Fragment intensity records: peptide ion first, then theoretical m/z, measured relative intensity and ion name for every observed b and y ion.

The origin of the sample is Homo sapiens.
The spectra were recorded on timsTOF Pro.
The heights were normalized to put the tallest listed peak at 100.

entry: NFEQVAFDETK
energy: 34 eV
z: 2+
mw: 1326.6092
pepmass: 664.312
mzs: [248.160,262.119,377.203,391.161,492.230,639.298,689.325,710.336,809.404,937.463,1066.505]
intensities: [100,73,68,48,91,44,52,34,58,35,57]
ion: ["y2","b2","y3","b3","y4","y5","b6","y6","y7","y8","y9"]

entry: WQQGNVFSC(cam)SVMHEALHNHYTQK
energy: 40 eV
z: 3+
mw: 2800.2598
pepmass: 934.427
mzs: [315.145,443.204,500.225,539.282,614.268,676.341,689.337,713.337,754.857,781.337,790.384,804.391,847.907,860.405,927.443,927.922,971.438,1040.527,1044.973,1094.507,1111.564,1151.528,1180.039,1244.068,1308.098]
intensities: [97,46,38,57,56,28,78,26,58,44,59,60,58,33,57,59,100,31,48,10,32,62,33,61,47]
ion: ["b2","b3","b4","y4","b5","y5","y11 2+","b6","y12 2+","b13 2+","y6","y13 2+","y14 2+","b7","y7","y15 2+","y16 2+","y8","y17 2+","y18 2+","y9","y19 2+","y20 2+","y21 2+","y22 2+"]

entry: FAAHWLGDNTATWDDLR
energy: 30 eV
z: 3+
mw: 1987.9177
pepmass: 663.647
mzs: [288.203,403.196,403.230,427.209,449.714,506.735,518.257,557.259,592.778,603.773,613.288,632.284,643.302,704.336,726.372,783.394,805.384,850.395,876.421,885.913,898.421,921.432,977.469,1012.464,1091.512,1113.511,1184.548,1285.596]
intensities: [35,73,45,36,86,57,57,72,53,36,45,26,62,96,88,24,61,33,100,56,88,43,28,31,24,32,39,30]
ion: ["y2","y6 2+","y3","b4","b8 2+","b9 2+","y4","b10 2+","b11 2+","y10 2+","b5","y11 2+","b12 2+","y5","b6","b7","y6","y14 2+","y7","y15 2+","b8","y16 2+","y8","b9","y9","b10","b11","b12"]

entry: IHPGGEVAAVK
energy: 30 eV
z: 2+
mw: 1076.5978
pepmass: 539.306
mzs: [251.150,388.255,591.289,673.388,690.357,730.409,761.394,827.462,832.431,931.500]
intensities: [71,53,71,71,57,84,8,100,42,40]
ion: ["b2","y4","b6","y7","b7","y8","b8","y9","b9","b10"]